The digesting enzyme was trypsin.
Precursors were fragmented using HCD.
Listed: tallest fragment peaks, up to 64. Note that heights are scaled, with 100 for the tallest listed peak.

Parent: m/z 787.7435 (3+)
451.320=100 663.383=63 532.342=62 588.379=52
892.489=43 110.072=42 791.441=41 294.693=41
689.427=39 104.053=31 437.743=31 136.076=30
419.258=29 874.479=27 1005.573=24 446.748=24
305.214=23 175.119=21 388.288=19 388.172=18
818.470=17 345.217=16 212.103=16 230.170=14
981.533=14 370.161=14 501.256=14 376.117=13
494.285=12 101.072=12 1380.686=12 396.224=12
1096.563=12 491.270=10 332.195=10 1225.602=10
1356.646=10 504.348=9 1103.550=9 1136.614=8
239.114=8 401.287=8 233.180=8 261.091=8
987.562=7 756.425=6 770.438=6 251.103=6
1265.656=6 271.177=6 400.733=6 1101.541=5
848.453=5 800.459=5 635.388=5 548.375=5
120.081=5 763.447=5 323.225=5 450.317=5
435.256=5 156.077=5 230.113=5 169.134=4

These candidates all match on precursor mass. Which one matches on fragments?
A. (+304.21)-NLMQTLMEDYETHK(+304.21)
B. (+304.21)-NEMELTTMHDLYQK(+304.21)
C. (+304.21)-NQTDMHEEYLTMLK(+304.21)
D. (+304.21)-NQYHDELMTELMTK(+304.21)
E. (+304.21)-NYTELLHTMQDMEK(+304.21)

Best fit: A
Matches (b and y ions) = 20 for A, 2 for B, 2 for C, 2 for D and 2 for E.

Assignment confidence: 99%
Assigned peaks: 101.072 -> imm. Q, 104.053 -> imm. M, 110.072 -> imm. H, 136.076 -> imm. Y, 212.103 -> int. QT-H2O, 230.113 -> int. QT, 239.114 -> int. TH, 261.091 -> int. ME, 294.693 -> y2^2+, 305.214 -> whole tag, 345.217 -> y3^2+, 376.117 -> int. MED, 400.733 -> y4-H2O^2+, 419.258 -> b1, 451.320 -> y1, 491.270 -> y5^2+, 504.348 -> a2, 532.342 -> b2, 588.379 -> y2, 635.388 -> a3, 663.383 -> b3, 689.427 -> y3, 763.447 -> a4, 791.441 -> b4, 800.459 -> y4-H2O, 818.470 -> y4, 874.479 -> b5-H2O, 892.489 -> b5, 981.533 -> y5, 987.562 -> b6-H2O, 1005.573 -> b6, 1096.563 -> y6, 1136.614 -> b7, 1225.602 -> y7, 1265.656 -> b8, 1356.646 -> y8, 1380.686 -> b9